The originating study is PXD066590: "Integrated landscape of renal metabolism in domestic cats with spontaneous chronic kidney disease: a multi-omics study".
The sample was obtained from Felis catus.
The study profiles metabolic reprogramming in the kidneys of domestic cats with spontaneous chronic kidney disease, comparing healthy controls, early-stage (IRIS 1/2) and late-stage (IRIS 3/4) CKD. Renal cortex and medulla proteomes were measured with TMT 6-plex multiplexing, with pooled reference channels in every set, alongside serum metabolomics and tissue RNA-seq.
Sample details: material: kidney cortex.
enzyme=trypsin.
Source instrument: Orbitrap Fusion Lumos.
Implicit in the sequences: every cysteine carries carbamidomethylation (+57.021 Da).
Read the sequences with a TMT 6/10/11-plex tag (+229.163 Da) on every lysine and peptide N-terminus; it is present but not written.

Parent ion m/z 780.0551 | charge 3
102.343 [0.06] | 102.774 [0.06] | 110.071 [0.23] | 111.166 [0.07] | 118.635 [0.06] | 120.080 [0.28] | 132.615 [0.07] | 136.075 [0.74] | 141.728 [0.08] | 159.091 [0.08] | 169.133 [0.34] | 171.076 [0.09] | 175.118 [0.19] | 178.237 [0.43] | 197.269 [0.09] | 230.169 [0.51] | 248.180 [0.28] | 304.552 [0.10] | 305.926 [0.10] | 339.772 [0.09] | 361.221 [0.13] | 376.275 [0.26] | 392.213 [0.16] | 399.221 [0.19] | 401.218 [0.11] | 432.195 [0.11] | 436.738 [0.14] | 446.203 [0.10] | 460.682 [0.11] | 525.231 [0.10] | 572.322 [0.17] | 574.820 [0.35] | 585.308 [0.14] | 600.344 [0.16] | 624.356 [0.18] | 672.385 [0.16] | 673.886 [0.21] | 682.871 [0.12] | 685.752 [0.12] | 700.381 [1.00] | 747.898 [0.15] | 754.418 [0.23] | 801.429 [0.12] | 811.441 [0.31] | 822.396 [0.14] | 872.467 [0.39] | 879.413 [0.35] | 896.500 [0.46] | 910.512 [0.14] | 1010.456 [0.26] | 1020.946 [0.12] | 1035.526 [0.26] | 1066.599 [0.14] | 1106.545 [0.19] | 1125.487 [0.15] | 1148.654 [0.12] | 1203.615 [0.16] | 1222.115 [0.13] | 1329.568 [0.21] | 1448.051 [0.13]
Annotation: 175.118 -> y1 +R; 361.221 -> y3 +VS; 822.396 -> y8; 879.413 -> y9 +G; 1010.456 -> y10 +M; 1125.487 -> y11 +D; 1329.568 -> y13 +GF; 572.322 -> b4; 700.381 -> b5 +Q; 896.500 -> b7 +PV; 1066.599 -> b9 +IG; 672.385 -> a5; 120.080 -> immonium F; 230.169 -> cleaved tag
Sequence: VEGGQPVIGFDMGGTSTDVSR
Estimated probability: 99%
Modified residues: only the fixed ones; Precursor error: -1.7 ppm; Cleavages seen: 11 of 20; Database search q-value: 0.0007; Species: Felis catus; Neutral mass: 2337.143 Da